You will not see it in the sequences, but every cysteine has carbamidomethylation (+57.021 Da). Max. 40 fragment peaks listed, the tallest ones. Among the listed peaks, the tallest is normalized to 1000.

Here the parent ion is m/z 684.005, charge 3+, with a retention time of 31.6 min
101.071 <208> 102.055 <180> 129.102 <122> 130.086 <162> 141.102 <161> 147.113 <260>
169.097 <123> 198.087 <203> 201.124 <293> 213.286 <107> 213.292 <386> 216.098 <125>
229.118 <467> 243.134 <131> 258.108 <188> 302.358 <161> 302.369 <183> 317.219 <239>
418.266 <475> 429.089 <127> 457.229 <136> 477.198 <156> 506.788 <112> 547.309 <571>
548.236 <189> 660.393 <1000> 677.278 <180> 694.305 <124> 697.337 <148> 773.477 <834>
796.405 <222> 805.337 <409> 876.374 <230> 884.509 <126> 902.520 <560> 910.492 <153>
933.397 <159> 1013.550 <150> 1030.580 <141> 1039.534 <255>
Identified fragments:
147.113  y1
317.219  y3
418.266  y4
547.309  y5
660.393  y6
773.477  y7
902.520  y8
1030.580  y9
169.097  b2
548.236  b5
677.278  b6
805.337  b7
876.374  b8
933.397  b9
129.102  y1-H2O
130.086  y1-NH3
201.124  y4-NH3++
884.509  y8-H2O
1013.550  y9-NH3
506.788  y9-H2O++
141.102  a2
198.087  internal-SQ-H2O
216.098  internal-SQ
243.134  internal-EL
258.108  internal-EQ
477.198  internal-PSYE
101.071  imm Q
102.055  imm E
Ranking: {"APSYEEQAGSQELLETGIK": 0.99}
Modifications: none; Calculated monoisotopic mass: 2048.9902 Da; Share of listed intensity explained: 76%; Bond coverage: 14 of 18; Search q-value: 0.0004; Source protein: ATP synthase subunit beta (atpD, Q5ZRA1); Organism: Legionella pneumophila

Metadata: The sample is from Legionella pneumophila. Protease used: trypsin. Fragment spectra were generated by HCD and measured on Q Exactive.